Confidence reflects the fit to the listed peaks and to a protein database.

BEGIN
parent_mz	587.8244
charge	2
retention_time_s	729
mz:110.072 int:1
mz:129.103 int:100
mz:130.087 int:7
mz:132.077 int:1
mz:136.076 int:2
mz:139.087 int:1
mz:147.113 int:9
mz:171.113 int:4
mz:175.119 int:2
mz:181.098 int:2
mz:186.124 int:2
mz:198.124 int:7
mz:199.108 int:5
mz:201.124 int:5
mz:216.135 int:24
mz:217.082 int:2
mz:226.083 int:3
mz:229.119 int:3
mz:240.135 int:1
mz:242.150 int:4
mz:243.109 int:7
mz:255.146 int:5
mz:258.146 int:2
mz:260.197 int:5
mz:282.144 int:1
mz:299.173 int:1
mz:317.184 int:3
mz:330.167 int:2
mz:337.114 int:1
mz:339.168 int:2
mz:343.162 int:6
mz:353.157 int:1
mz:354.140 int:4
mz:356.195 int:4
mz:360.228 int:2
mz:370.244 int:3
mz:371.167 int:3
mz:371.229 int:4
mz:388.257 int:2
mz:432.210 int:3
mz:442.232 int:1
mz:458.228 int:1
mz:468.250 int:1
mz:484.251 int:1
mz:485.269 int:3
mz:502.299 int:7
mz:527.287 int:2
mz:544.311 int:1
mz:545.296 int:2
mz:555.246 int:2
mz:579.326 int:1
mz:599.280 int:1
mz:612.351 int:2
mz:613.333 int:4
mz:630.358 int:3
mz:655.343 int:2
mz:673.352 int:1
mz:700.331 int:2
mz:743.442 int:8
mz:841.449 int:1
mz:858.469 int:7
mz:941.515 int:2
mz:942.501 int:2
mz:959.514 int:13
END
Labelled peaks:
129.10	y1-H2O
130.09	y1-NH3
147.11	y1
198.12	b2-H2O
199.11	b2-NH3
201.12	DL-CO internal
216.14	b2
217.08	TD internal
229.12	DL internal
242.15	LQ internal
243.11	QN internal
260.20	y2
299.17	b3-H2O
317.18	b3
330.17	TDL internal
356.20	LQN internal
370.24	y3-H2O
371.17	QNQ internal
371.23	y3-NH3
388.26	y3
432.21	b4
458.23	b8^2
484.25	LQNQ internal
485.27	y4-NH3
502.30	y4
527.29	b5-H2O
544.31	y9^2
545.30	b5
613.33	y5-NH3
630.36	y5
655.34	b6-H2O
673.35	b6
743.44	y6
841.45	y7-NH3
858.47	y7
941.52	y8-H2O
959.51	y8
Possible peptides:
* SKTDLQNQLK (firm, 99%)
Theoretical neutral mass: 1173.6354 Da
Cleavages seen: 9 of 9
Precursor neutral mass: 1173.634 Da

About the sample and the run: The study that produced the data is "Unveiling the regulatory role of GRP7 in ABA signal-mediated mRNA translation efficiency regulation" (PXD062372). Derived from Arabidopsis thaliana. Sample details: material: seedlings, 3 days old; strain: Col-0; genotype: pACTIN2::FLAG-eL18y transgenic; extract: anti-FLAG immunoprecipitate; method: in-gel digest, nanoLC-MS/MS Q Exactive. Peptides were produced with trypsin as the protease. The spectra were recorded with HCD fragmentation.